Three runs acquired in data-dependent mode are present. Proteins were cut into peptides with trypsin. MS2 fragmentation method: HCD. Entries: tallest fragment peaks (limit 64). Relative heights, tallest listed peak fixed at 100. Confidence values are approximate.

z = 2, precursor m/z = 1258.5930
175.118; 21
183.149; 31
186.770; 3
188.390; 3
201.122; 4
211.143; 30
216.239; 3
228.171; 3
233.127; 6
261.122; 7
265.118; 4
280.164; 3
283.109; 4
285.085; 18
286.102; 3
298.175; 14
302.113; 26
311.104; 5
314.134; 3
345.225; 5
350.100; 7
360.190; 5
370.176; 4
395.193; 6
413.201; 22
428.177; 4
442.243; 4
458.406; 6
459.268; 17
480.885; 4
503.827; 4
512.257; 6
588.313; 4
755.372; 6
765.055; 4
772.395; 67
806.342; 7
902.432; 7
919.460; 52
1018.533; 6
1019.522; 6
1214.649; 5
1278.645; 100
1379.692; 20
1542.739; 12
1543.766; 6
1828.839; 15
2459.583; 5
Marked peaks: 175.118 y1; 345.225 y3; 459.268 y4; 588.313 y5; 772.395 y7; 919.460 y8; 1018.533 y9; 1278.645 y11; 1379.692 y12; 1542.739 y13; 302.113 b2; 512.257 b4; 442.243 y4-NH3; 755.372 y7-NH3; 902.432 y8-NH3; 183.149 LP-CO internal; 201.122 LS internal; 211.143 LP internal; 233.127 PY-CO internal; 261.122 PY internal; 265.118 YT internal; 280.164 PLS-H2O internal; 283.109 M(ox)Y-CO internal; 298.175 PLS internal; 311.104 M(ox)Y internal; 314.134 PSE internal; 350.100 SDM(ox) internal; 360.190 PYV internal; 413.201 PLSD internal; 428.177 PSEN internal
Likeliest peptide: WDLPLSDM(ox)YTPYVFPSENGLR [very strong]
Molecular formula: C116H166N26O35S
Calculated mass: 2515.1730 Da
Backbone bonds with an ion: 12 of 20
Measured neutral mass: 2515.171 Da